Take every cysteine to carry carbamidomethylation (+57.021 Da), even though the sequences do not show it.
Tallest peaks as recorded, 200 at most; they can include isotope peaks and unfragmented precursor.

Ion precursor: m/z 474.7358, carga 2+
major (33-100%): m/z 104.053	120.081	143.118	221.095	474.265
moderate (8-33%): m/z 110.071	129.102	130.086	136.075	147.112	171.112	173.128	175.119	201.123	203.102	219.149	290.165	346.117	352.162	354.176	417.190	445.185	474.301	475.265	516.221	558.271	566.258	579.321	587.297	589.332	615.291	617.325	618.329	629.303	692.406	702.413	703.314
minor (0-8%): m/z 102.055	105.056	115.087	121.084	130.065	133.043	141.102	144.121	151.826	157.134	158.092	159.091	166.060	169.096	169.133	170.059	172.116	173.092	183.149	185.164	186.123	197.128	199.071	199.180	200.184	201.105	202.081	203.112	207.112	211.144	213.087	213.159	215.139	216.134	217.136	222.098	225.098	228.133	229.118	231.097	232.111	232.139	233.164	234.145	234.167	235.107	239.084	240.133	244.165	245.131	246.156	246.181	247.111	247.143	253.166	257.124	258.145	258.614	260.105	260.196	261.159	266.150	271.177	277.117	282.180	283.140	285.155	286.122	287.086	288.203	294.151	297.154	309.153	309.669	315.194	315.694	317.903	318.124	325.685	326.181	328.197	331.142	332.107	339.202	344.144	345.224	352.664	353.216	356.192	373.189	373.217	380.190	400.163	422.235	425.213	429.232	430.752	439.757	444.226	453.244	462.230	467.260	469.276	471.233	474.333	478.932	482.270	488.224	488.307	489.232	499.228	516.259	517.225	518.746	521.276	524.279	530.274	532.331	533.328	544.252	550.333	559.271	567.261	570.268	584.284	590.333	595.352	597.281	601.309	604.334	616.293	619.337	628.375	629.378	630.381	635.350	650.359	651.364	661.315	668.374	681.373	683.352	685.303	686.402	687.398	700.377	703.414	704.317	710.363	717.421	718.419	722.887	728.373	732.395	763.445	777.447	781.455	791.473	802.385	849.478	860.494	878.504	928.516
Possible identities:
#1 AVGGACVLMA	98%
PTMs: only the fixed ones
Elemental formula: C39H69N11O12S2
Monoisotopic mass: 947.4569 Da
Precursor mass error: +0.2 ppm
Explained intensity: 28%
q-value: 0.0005
Protein: Large ribosomal subunit protein uL15 (LOC116293850, A0A6P8HX90)
Protein positions: 139-148
Precursor neutral mass: 947.457 Da
Peaks accounted for: 104.05: imm M, 105.06: imm M isotope, 133.04: imm C(cam), 143.12: a2, 144.12: a2 isotope, 171.11: b2, 172.12: b2 isotope, 221.10: y2, 222.10: y2 isotope, 228.13: b3, 285.16: b4, 328.20: a5, 331.14: int ACV, 346.12: int GGAC, 356.19: b5, 373.19: int CVL, 444.23: int ACVL, 488.22: a6, 516.22: b6, 517.23: b6 isotope, 587.30: a7, 597.28: b7-H2O, 615.29: b7, 616.29: b7 isotope, 700.38: a8, 710.36: b8-H2O, 728.37: b8

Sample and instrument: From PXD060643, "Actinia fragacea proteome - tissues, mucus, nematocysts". The sample material stems from Actinia fragacea. Protease: trypsin. MS used: Q Exactive HF.